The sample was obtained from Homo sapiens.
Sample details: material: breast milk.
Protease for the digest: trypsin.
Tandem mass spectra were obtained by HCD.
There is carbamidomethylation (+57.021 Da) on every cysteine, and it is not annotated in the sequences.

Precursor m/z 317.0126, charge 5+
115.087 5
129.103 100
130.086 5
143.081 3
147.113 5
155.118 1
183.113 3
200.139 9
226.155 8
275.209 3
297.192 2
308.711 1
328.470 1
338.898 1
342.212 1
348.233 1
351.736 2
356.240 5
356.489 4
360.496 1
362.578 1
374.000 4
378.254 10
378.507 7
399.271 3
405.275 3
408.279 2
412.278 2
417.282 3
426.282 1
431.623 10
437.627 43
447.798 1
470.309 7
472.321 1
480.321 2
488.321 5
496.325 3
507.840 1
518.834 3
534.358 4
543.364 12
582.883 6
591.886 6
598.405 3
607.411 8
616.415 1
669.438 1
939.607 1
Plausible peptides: {"AAKPKAAKAKKAAAKK": 0.99}
Modifications: none
Molecular formula: C71H133N23O17
Matched intensity: 70%
From protein: Histone H1.5 (H1-5, P16401)
Residues: 210-225
Observed mass: 1580.027 Da
Peak annotations: 147.113 y1, 275.209 y2, 417.282 y4, 488.321 y5, 616.415 y6, 308.711 y6²⁺, 408.279 y8²⁺, 472.321 y9²⁺, 507.840 y10²⁺, 338.898 y10³⁺, 543.364 y11²⁺, 362.578 y11³⁺, 607.411 y12²⁺, 405.275 y12³⁺, 437.627 y13³⁺, 480.321 y14³⁺, 143.081 b2, 496.325 b5, 582.883 b12²⁺, 129.103 y1-H2O, 130.086 y1-NH3, 399.271 y4-H2O, 115.087 a2, 297.192 internal AKP, 342.212 internal AAKA